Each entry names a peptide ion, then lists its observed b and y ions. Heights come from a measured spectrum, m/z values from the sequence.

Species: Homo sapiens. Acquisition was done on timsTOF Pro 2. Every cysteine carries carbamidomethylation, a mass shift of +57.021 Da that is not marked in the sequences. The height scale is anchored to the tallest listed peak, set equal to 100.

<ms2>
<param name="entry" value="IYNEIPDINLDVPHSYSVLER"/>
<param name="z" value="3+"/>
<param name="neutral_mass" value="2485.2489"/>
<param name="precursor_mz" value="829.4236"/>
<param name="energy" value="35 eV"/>
<productMz>927.473 520.240 633.324 391.198 984.015 1087.553 544.280 593.814 821.433 277.155 417.246 878.947 1105.558 603.346 495.754 707.870 304.162 990.500 730.377 766.409 845.404 1048.537 651.328 1187.090 764.891 817.415 516.314 853.441 958.488 1186.621 1301.648</productMz>
<ab>100.0 75.5 58.5 20.3 16.1 14.8 12.3 12.3 11.7 11.6 8.7 8.2 8.2 8.1 7.7 7.7 7.5 7.4 5.9 5.7 5.7 5.6 3.4 3.4 3.2 3.2 3.1 2.8 1.5 1.4 1.4</ab>
<annotation>"y16(2+)" "b4" "b5" "b3" "y17(2+)" "y9" "y9(2+)" "y10(2+)" "y14(2+)" "b2" "y3" "y15(2+)" "y19(2+)" "y5" "y8(2+)" "y12(2+)" "y2" "y8" "b6" "y6" "b7" "y18(2+)" "y11(2+)" "y20(2+)" "y13(2+)" "b14(2+)" "y4" "y7" "b8" "y10" "y11"</annotation>
</ms2>

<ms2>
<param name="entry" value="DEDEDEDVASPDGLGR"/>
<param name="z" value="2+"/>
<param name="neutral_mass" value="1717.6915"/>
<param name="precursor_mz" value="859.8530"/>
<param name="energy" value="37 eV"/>
<productMz>848.243 772.395 614.326 360.104 489.146 701.358 1230.560 604.173 947.311 1018.348 1105.380</productMz>
<ab>100.0 71.6 70.2 35.8 34.3 34.3 34.3 32.8 16.4 16.4 16.4</ab>
<annotation>"b7" "y8" "y6" "b3" "b4" "y7" "y12" "b5" "b8" "b9" "b10"</annotation>
</ms2>

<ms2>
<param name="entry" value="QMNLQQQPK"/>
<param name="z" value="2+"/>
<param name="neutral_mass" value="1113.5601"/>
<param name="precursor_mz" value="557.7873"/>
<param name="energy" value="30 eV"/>
<productMz>855.468 968.462 372.224 615.292 743.350 741.425 487.233 500.283 628.341 871.409 374.149 986.509</productMz>
<ab>100.0 85.0 71.7 70.0 70.0 61.7 58.3 35.0 35.0 20.0 18.3 18.3</ab>
<annotation>"y7" "b8" "y3" "b5" "b6" "y6" "b4" "y4" "y5" "b7" "b3" "y8"</annotation>
</ms2>